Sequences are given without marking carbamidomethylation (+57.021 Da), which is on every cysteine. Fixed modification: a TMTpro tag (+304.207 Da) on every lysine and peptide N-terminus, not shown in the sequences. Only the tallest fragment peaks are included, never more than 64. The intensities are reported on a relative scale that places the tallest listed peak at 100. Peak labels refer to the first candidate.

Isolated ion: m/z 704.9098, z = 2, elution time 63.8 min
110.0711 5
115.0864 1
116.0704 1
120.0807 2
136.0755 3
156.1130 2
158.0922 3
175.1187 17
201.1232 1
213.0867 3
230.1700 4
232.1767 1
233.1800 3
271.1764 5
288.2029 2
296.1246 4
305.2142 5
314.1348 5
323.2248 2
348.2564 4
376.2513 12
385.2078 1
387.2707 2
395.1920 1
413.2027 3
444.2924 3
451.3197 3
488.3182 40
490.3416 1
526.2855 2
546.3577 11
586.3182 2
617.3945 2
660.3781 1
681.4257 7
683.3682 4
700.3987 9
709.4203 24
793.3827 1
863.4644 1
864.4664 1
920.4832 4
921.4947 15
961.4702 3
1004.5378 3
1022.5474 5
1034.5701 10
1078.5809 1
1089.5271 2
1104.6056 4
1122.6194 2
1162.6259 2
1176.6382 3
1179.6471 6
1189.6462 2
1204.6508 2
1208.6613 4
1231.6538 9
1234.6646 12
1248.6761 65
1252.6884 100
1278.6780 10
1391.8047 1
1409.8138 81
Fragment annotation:
488.3182 → y4+
709.4203 → b4+
175.1187 → y1+
921.4947 → b6+
376.2513 → b1+
546.3577 → b3+
700.3987 → y6+
681.4257 → a4+
271.1764 → y2-NH3+
1022.5474 → b7+
305.2142 → intact tag
314.1348 → int. PDT
348.2564 → a1+
296.1246 → int. PDT-H2O
683.3682 → y6-NH3+
920.4832 → y8+
136.0755 → Imm-Y
1004.5378 → b7-H2O+
413.2027 → int. PDTV
158.0922 → y1-NH3+
288.2029 → y2+
387.2707 → y3+
586.3182 → y5-NH3+
526.2855 → int. PDTVL
863.4644 → y7+
Call: ALGYPDTVLR (prob. 99%)
PTMs: only the fixed ones
Formula: C58[13C]7H106N14[15N]2O18
Bond coverage: 8 of 9
Protein match: Ribonuclease inhibitor (Rnh1, P29315)
Taxon: Rattus norvegicus
Stretches of unproven order: P5-D6

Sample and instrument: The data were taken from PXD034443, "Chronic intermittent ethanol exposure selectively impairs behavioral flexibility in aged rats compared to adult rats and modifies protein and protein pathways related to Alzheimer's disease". The sample under study is from Rattus norvegicus. Experimental condition: material: hippocampus; time: aged (70 weeks old at start); tmt mix: ethanol gavage and water gavage rats; fraction: 17. Digestion was done with trypsin. Data were collected on Q Exactive HF.